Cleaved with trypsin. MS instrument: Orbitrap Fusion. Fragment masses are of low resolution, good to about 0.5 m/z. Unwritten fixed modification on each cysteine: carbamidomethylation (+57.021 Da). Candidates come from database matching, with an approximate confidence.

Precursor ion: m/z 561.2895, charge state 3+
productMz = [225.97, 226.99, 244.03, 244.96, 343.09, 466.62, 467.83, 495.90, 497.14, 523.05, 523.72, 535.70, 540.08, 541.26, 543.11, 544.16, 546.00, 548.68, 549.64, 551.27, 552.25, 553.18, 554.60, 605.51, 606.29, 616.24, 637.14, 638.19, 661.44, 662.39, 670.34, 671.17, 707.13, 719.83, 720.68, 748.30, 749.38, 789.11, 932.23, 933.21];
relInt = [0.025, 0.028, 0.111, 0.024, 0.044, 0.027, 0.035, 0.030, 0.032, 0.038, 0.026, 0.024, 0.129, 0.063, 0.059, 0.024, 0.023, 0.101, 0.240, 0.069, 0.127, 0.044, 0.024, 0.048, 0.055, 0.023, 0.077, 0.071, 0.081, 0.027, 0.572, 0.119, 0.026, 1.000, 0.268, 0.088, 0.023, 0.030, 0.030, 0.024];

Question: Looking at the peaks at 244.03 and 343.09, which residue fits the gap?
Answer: Taking the difference yields 99.06, in agreement with valine (V), residue mass 99.07.

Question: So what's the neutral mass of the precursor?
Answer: With 1.00728 as the proton mass, (m/z − 1.00728) × 3 = 1680.847 Da.

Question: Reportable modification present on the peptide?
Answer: None.

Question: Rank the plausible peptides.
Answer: DQVEEFLALPVHER
Confidence in the match: almost certain

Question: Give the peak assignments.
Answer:
b2-H2O	225.97
b2-NH3	226.99
b2	244.03
b3	343.09
b8^2+	466.62
y8^2+	467.83
y4	540.08
y11-H2O^2+	661.44
y11^2+	670.34
y12^2+	719.83
b6	748.30
b6 iso1	749.38
b8	932.23